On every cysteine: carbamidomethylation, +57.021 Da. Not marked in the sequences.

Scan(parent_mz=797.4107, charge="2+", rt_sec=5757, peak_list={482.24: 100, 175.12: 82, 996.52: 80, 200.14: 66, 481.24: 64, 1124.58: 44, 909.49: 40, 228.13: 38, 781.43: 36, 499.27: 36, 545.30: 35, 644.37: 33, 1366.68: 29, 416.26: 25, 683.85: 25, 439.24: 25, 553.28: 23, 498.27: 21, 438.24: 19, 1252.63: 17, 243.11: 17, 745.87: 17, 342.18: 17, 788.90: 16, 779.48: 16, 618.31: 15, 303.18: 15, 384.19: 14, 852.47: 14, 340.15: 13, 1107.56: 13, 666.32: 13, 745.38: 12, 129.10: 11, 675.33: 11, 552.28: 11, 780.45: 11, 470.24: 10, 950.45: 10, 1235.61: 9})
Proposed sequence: NINQQSGAHVELQR
Conf.: firm, 99%
Formula: C65H108N24O23; Monoisotopic mass: 1592.8019 Da; Error: +3.1 ppm; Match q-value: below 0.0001; From protein: Far upstream element-binding protein 3 isoform X1 (fubp3, A0AC58JIU8); Neutral mass: 1592.807 Da; Residues whose order the peaks leave open: N1-I2
Fragment matches:
175.12 y1
200.14 a2
228.13 b2
243.11 int. NQ
303.18 y2
342.18 b3
416.26 y3
470.24 b4
545.30 y4
618.31 y11-NH3++
644.37 y5
675.33 y12-NH3++
683.85 y12++
781.43 y6
788.90 parent-NH3++
852.47 y7
909.49 y8
950.45 b9
996.52 y9
1107.56 y10-NH3
1124.58 y10
1235.61 y11-NH3
1252.63 y11
1366.68 y12

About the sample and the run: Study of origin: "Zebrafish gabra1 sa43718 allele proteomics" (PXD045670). Source organism: Danio rerio. Proteomics of whole brain homogenates from zebrafish larvae carrying the gabra1 sa43718 nonsense allele compared with wildtype siblings. Pools of nine brains per genotype with two biological replicates were analysed to find proteins with abnormal expression after loss of gabra1 function. Recorded for this sample: material: whole brain homogenate. The digestion used trypsin. What were the spectra measured on? Q Exactive.